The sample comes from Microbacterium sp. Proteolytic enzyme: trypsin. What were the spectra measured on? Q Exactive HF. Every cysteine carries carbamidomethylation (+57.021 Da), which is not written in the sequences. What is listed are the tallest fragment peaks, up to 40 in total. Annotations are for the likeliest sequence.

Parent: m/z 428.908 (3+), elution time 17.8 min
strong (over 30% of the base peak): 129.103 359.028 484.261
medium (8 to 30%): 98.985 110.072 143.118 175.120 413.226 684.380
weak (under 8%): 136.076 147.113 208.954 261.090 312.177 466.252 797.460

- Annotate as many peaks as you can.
  175.120 -> y(1), 312.177 -> y(2), 413.226 -> y(3), 484.261 -> y(4), 684.380 -> y(6), 797.460 -> y(7), 466.252 -> y(4)-18, 261.090 -> int EM, 110.072 -> imm H

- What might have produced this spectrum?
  {"VKEMLSIATHR": "98%"}

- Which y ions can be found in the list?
  y1, y2, y3, y4, y6 and y7.

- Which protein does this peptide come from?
  23S rRNA (Guanosine(2251)-2'-O)-methyltransferase RlmB (rlmB, A0ACD4B478, Microbacterium maritypicum), residues 123 to 133.

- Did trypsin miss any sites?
  It contains 1, located after K2.

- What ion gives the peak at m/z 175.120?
  The annotation at m/z 175.120 is y(1), which stands for the last residue (R), charge 1+.